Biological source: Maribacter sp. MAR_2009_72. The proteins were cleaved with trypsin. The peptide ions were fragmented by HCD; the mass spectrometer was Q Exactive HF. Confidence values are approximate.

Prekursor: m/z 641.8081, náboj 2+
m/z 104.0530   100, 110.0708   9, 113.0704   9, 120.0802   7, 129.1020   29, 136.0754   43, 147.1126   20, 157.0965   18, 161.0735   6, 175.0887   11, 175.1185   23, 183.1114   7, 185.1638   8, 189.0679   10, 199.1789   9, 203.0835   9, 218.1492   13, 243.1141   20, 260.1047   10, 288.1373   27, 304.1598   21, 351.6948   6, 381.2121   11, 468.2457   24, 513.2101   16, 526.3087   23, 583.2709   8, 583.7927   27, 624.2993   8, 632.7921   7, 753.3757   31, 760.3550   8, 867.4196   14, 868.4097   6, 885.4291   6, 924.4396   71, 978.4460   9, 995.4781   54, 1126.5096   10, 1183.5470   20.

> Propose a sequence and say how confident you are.
VGMAGNIGDSYAK (0.99)

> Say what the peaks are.
mz,ion
104.0530,M immonium
924.4396,y9
995.4781,y10
136.0754,Y immonium
753.3757,y7
129.1020,a2
288.1373,b3
468.2457,y4
147.1126,y1
1183.5470,y12
157.0965,b2
513.2101,b6-NH3
867.4196,y8
218.1492,y2
381.2121,y3
175.0887,internal MA-CO
260.1047,internal GMA
1126.5096,y11
189.0679,internal GM
203.0835,internal MA
978.4460,y10-NH3
583.2709,y5
161.0735,internal GM-CO

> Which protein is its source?
UDP-N-acetylmuramoylalanine--D-glutamate ligase (murD, A0A1H4JHA9, Maribacter dokdonensis), residues 131 to 143.

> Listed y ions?
y1, y2, y3, y4, y5, y7, y8, y9, y10, y11 and y12.

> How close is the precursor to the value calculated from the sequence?
Computed m/z 641.8084, giving -0.5 ppm error.